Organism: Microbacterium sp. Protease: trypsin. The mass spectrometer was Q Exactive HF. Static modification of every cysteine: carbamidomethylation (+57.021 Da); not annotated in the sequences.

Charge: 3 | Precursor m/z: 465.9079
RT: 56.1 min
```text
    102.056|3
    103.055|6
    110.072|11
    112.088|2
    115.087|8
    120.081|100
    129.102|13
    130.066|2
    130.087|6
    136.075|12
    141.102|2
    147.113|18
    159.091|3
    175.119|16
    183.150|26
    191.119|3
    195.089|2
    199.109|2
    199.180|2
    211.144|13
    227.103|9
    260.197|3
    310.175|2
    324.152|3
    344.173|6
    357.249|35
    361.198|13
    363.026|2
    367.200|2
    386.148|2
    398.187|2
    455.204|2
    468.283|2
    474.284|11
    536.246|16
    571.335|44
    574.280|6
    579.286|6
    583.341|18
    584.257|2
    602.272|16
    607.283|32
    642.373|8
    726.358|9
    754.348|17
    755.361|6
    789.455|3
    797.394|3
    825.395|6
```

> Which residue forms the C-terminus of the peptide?
Arginine, i.e. R.

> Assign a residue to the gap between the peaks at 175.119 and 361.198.
The peaks are 186.079 apart, matching tryptophan (W) with residue mass 186.079.

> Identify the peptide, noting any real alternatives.
RSYEAFAPIWR
Probability correct: 90%

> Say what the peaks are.
immonium E (102.056), immonium R-NH3 (112.088), immonium F (120.081), immonium Y (136.075), immonium W (159.091), y1 (175.119), int(PI-CO) (183.150), int(PI) (211.144), y2-NH3 (344.173), y2 (361.198), y3 (474.284), b4 (536.246), y4 (571.335), a5 (579.286), b5 (607.283), y5 (642.373), a6 (726.358), b6 (754.348), a7 (797.394), b7 (825.395)

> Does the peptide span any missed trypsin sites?
Count: 1. Location: after R1.